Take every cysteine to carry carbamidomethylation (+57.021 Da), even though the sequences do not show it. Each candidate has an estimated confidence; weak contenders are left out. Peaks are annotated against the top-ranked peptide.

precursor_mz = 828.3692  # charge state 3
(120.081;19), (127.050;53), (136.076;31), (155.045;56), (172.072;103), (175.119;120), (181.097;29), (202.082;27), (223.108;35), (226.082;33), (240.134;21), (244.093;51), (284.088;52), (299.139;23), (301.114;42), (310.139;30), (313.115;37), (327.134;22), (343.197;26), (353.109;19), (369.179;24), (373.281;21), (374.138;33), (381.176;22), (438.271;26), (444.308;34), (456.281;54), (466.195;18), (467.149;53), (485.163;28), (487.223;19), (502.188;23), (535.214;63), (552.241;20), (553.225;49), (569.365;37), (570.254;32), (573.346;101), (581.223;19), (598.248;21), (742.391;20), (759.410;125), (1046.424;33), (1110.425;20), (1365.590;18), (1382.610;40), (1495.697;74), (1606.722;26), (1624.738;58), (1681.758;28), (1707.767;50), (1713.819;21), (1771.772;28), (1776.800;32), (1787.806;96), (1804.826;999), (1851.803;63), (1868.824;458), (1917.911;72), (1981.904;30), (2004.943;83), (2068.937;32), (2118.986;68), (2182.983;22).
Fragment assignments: 175.12 y1 +R; 444.31 y3 +IR; 573.35 y4 +E; 759.41 y6 +AD; 1382.61 y11; 1495.70 y12 +L; 1624.74 y13 +E; 1771.77 y14 +M(ox); 1868.82 y15 +P; 1981.90 y16 +I; 2068.94 y17 +S; 2182.98 y18 +N; 172.07 b2 +GN; 301.11 b3 +E; 502.19 b5 +NS; 1365.59 y11-NH3; 1606.72 y13-H2O; 1707.77 y14-CH4SO; 1804.83 y15-CH4SO; 1851.80 y15-NH3; 1917.91 y16-CH4SO; 2004.94 y17-CH4SO; 2118.99 y18-CH4SO; 155.05 b2-NH3; 284.09 b3-NH3; 485.16 b5-NH3; 598.25 b6-NH3; 374.14 int PM(ox)E; 487.22 int IPM(ox)E; 120.08 imm F
Assignment: GNENSIPM(ox)ELCSNFDADEIRR
Reliability: almost certain, 99%
Modified residues: oxidation on M8; Monoisotopic mass: 2482.0853 Da; Mass error: +0.2 ppm; Bond coverage: 13 of 20; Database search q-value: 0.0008; Protein match: Calcineurin subunit B type 2 (LOC113496220, A0A7E5VS60); Residues whose order the peaks leave open: G1-N2, C11-D15, A16-D17, I19-R20

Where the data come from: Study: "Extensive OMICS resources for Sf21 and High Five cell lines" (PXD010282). Species listed for the study: Spodoptera frugiperda and Trichoplusia ni. Recorded for this sample: strain: Sf21; material: cells; extract: tryptic peptides, high pH reversed-phase prefractionated; method: MaxQuant Andromeda peak list, HCD FTMS. Digestion enzyme: trypsin. Fragment peaks have been charge-reduced to 1+ wherever their charge could be determined.